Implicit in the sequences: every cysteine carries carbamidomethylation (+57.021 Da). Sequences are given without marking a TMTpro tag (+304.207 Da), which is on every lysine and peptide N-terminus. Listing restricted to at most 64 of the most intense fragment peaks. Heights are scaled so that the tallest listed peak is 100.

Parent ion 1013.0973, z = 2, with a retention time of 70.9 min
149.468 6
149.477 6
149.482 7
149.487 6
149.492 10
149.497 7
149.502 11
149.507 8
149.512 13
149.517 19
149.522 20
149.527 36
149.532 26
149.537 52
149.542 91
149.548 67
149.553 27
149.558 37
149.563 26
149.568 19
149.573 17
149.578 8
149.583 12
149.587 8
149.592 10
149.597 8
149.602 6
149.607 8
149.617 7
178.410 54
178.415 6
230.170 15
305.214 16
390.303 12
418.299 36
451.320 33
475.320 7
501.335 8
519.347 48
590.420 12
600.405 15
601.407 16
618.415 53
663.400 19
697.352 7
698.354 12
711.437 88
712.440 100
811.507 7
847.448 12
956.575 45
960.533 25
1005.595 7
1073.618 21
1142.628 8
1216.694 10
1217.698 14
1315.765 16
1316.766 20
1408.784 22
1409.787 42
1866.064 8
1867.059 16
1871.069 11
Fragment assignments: 451.32: y1; 711.44: y3; 418.30: b1; 519.35: b2; 618.42: b3; 501.34: b2-18; 600.41: b3-18; 390.30: a1; 590.42: a3; 305.21: tag ion
Candidate peptides:
#1 LTVPGLSENVPYK, probable
Modified residues: only the fixed ones
Molecular formula: C81[13C]14H155N17[15N]4O26
Precursor error: -0.1 ppm
Backbone bonds with an ion: 5 of 12
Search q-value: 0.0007
Source protein: Integrin beta-4 (ITGB4, P16144)

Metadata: Derived from Homo sapiens. Sample details: strain: HCT116; material: cell lysate; extract: soluble fraction after 48-58 °C heat gradient; multiplexed treatments: water control, O-acetyl-ADP-ribose, ADP-ribose, nicotinamide, NAD, AMP (1 mM each). Digestion: trypsin. Mass spectrometer Orbitrap Fusion Lumos, fragmentation HCD.